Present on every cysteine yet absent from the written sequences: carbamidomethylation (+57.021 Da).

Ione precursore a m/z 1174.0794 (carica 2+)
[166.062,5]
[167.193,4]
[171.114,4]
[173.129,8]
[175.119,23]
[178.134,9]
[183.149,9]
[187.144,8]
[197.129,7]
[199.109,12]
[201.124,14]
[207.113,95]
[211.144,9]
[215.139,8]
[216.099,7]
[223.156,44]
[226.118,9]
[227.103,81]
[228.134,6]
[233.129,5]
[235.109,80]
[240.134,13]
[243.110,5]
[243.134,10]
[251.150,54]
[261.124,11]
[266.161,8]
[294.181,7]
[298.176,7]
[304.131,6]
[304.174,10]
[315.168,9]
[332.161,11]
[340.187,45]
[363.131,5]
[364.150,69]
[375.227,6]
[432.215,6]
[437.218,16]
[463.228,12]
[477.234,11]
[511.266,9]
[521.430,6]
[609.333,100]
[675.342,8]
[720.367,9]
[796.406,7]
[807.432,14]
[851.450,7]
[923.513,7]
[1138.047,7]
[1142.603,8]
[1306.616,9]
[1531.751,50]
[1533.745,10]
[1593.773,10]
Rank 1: AYELPELPYAYDALEPHIDK (confidence 90%)
Elemental formula: C110H159N23O34
Error: +1.0 ppm
Intensity explained: 72%
Backbone bonds with an ion: 7 of 19
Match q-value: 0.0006
Assigned peaks: 183.15 int. LP-CO, 199.11 int. PE-CO, 207.11 a2, 211.14 int. LP, 215.14 int. EL-CO, 223.16 int. HI-CO, 227.10 int. PE, 233.13 int. PY-CO, 235.11 b2, 243.13 int. EL, 251.15 int. HI, 261.12 int. PY, 332.16 int. PYA, 340.19 int. ELP, 364.15 b3, 375.23 y3, 463.23 int. PHID, 477.23 b4, 609.33 y5, 720.37 y6-H2O, 851.45 y7, 1531.75 y13

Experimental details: The sample: organism: Bacillus sp. Protease: trypsin.